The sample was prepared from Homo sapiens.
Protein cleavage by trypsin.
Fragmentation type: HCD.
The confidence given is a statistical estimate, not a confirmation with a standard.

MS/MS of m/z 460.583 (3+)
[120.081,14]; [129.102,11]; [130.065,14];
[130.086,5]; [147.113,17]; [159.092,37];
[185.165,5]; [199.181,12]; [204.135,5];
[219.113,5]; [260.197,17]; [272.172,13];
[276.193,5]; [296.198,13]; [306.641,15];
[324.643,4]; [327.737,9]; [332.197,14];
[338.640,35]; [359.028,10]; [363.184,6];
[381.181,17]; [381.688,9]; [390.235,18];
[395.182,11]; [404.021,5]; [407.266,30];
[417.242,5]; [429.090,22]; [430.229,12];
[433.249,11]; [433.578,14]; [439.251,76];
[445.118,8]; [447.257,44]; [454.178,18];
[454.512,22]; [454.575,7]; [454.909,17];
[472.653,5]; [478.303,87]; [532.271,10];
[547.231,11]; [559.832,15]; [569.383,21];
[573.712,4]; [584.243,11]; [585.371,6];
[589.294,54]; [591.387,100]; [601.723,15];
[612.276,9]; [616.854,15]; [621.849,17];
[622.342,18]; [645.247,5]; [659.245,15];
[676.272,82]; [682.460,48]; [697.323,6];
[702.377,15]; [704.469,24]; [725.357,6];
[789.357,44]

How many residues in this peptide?
It has 11 residues.

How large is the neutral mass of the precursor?
1378.727 Da, obtained as 3 × (m/z − 1.00728).

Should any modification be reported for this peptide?
Yes, as follows: oxidation on M1.

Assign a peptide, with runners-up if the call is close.
M[Oxidation]NREEILAFIK - 99%

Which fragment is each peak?
120.08 -> F immonium, 129.10 -> y1-H2O, 130.09 -> y1-NH3, 147.11 -> y1, 204.14 -> y3++, 219.11 -> internal AF, 260.20 -> y2, 296.20 -> y5++, 332.20 -> internal LAF, 338.64 -> b5++, 390.24 -> y3-NH3, 395.18 -> b6++, 407.27 -> y3, 439.25 -> prec-CH4SO+++, 454.58 -> prec-H2O+++, 454.91 -> prec-NH3+++, 478.30 -> y4, 547.23 -> b4, 559.83 -> y9++, 591.39 -> y5, 612.28 -> b5-CH4SO, 616.85 -> y10++, 659.25 -> b5-NH3, 676.27 -> b5, 704.47 -> y6, 725.36 -> b6-CH4SO, 789.36 -> b6

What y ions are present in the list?
y1, y2, y3, y4, y5, y6, y9 and y10.